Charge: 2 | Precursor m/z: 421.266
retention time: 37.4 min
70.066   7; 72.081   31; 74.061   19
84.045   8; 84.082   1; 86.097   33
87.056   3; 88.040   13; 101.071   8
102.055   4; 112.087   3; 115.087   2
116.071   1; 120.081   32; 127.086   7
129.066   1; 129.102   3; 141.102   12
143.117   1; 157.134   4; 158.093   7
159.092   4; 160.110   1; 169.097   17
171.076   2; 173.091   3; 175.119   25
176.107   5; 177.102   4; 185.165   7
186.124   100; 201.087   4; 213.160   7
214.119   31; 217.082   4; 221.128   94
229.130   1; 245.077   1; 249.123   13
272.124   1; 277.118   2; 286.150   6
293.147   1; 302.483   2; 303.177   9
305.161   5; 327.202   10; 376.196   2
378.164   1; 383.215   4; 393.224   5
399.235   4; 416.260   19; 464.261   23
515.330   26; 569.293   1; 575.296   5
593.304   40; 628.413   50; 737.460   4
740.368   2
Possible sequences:
1) NVLVIGAR, confident, 99%
PTMs: none
Monoisotopic mass: 840.5181 Da
Explained intensity: 51%
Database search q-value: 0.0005
Order not fixed by the main ion series: N1-V2, G6-A7
Peaks accounted for:
70.066   7 ?; 72.081   31 imm. V; 74.061   19 ?
84.045   8 ?; 84.082   1 ?; 86.097   33 imm. L/I
87.056   3 a1; 88.040   13 ?; 101.071   8 GA-CO internal
102.055   4 ?; 112.087   3 imm. R-NH3; 115.087   2 ?
116.071   1 ?; 120.081   32 ?; 127.086   7 ?
129.066   1 GA internal; 129.102   3 ?; 141.102   12 ?
143.117   1 ?; 157.134   4 ?; 158.093   7 y1-NH3
159.092   4 ?; 160.110   1 ?; 169.097   17 ?
171.076   2 ?; 173.091   3 ?; 175.119   25 y1
176.107   5 ?; 177.102   4 ?; 185.165   7 VL-CO internal
186.124   100 a2; 201.087   4 ?; 213.160   7 VL internal
214.119   31 b2; 217.082   4 ?; 221.128   94 ?
229.130   1 y2-NH3; 245.077   1 ?; 249.123   13 ?
272.124   1 ?; 277.118   2 ?; 286.150   6 y3-NH3
293.147   1 ?; 302.483   2 ?; 303.177   9 y3
305.161   5 ?; 327.202   10 b3; 376.196   2 ?
378.164   1 ?; 383.215   4 ?; 393.224   5 ?
399.235   4 y4-NH3; 416.260   19 y4; 464.261   23 ?
515.330   26 y5; 569.293   1 ?; 575.296   5 ?
593.304   40 ?; 628.413   50 y6; 737.460   4 ?
740.368   2 ?
Likely also present: TFEAAFR/2 at m/z 421.21, with 249.123 (b2), 378.164 (b3), 393.224 (y3), 464.261 (y4), 593.304 (y5), 740.368 (y6)

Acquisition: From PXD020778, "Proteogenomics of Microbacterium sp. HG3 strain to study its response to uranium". The sample was obtained from Microbacterium sp. Sample details: strain: HG3. Protein cleavage by trypsin. Spectra from Q Exactive HF.